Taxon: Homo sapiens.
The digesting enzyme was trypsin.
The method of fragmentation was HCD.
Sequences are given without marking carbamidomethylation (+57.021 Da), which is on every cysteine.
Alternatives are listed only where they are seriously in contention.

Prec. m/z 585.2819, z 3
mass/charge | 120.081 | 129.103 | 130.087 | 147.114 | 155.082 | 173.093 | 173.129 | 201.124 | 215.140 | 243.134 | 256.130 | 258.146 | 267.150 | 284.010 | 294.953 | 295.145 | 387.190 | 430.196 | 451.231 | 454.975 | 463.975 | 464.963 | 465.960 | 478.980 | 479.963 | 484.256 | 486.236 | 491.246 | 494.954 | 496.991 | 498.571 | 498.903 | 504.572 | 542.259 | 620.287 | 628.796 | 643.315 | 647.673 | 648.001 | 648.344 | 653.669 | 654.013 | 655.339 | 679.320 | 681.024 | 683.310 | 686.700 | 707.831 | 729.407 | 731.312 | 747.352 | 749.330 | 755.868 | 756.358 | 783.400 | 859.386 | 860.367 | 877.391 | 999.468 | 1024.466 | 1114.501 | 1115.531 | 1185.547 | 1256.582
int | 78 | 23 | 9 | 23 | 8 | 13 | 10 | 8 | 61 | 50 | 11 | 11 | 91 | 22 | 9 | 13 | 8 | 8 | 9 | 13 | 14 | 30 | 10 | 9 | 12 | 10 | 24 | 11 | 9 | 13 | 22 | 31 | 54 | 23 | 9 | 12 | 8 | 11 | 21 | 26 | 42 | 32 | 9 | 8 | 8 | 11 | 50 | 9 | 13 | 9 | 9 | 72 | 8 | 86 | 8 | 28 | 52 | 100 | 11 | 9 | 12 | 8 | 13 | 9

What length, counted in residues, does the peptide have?
Its length is 16 residues.

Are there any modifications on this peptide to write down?
Yes. Reportable: deamidation on Q10.

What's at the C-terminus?
That is lysine (K).

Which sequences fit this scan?
IEPGTAADSQ[+0.9840]QIHEEK
Match confidence: 90%
Competing matches: IEPGTAADSQQ[+0.9840]IHEEK, 10%
Too few site-determining ions to place the modification firmly.

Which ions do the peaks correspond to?
y14++ at 756.358; a2 at 215.140; y14+++ at 504.572; b2 at 243.134; y4 at 542.259; y1 at 147.114; y1-H2O at 129.103; y10 at 1185.547; y11++ at 628.796; y9 at 1114.501; internal PGT at 256.130; y8 at 999.468; y2-H2O at 258.146; y5 at 655.339; y13++ at 707.831; y11 at 1256.582; y11-NH3++ at 620.287; y14-H2O++ at 747.352; y1-NH3 at 130.087; y12++ at 679.320; y6 at 783.400; y3-H2O at 387.190